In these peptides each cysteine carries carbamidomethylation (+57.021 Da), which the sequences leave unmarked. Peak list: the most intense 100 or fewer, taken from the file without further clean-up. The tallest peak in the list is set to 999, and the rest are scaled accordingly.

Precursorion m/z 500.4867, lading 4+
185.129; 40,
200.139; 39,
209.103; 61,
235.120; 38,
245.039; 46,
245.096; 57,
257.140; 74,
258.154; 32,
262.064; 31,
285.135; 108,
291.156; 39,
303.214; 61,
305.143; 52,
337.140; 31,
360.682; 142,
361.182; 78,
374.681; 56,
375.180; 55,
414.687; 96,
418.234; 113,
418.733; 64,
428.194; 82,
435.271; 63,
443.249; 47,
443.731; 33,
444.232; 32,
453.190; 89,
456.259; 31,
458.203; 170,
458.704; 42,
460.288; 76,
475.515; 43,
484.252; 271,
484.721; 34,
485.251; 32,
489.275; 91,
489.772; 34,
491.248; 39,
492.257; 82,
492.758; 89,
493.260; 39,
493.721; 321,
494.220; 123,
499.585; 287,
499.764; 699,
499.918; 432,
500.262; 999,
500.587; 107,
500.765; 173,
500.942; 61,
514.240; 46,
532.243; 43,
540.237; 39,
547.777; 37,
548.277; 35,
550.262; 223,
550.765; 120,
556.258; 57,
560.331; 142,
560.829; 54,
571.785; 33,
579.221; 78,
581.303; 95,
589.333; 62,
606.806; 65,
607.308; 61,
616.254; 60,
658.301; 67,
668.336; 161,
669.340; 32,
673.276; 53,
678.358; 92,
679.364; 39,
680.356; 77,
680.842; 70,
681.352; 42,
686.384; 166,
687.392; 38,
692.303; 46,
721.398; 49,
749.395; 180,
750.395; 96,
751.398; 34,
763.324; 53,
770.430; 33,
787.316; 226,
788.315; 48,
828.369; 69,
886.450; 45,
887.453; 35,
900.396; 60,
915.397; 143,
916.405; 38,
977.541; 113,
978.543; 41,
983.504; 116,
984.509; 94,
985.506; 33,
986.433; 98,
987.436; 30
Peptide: AHPM[Oxidation]YGNILASCSYDRK
Chance of being right: 99%
Competing matches: none
Mods: oxidation on M4
Monoisotopic mass: 1997.9088 Da
Precursor error: +4.5 ppm
Share of listed intensity explained: 30%
Bond coverage: 13 of 16
From protein: Protein SEC13 homolog (SEC13, P55735)
Observed mass: 1997.918 Da
Peak assignments:
y(8)++: 493.721
b(7): 787.316
y(9)++: 550.262
y(7)++: 458.203
y(5): 668.336
y(7): 915.397
y(8)++ 13C: 494.220
y(9)++ 13C: 550.765
y(3): 418.234
y(8): 986.433
y(6)++: 414.687
y(4): 581.303
b(4): 453.190
internal-PM[Oxidation]YGN: 579.221
y(6): 828.369
y(10)++: 606.806
y(2): 303.214
y(10)++ 13C: 607.308
b(2): 209.103
b(8): 900.396
b(5): 616.254
b(6): 673.276
b(7) 13C: 788.315
internal-PM[Oxidation]YGNI: 692.303
y(7)++ 13C: 458.704
y(4)++: 291.156
y(7) 13C: 916.405
y(8)-H2O++: 484.721
y(5) 13C: 669.340
b(6)++: 337.140
y(8) 13C: 987.436

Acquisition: organism=Homo sapiens. Sample details: run type: fraction series; material: cell lysate tryptic digest; method: 2D SCX-RP UHPLC-MS/MS, long gradients; fraction: SCX 500 mM salt step. Note that fragmentation was by HCD.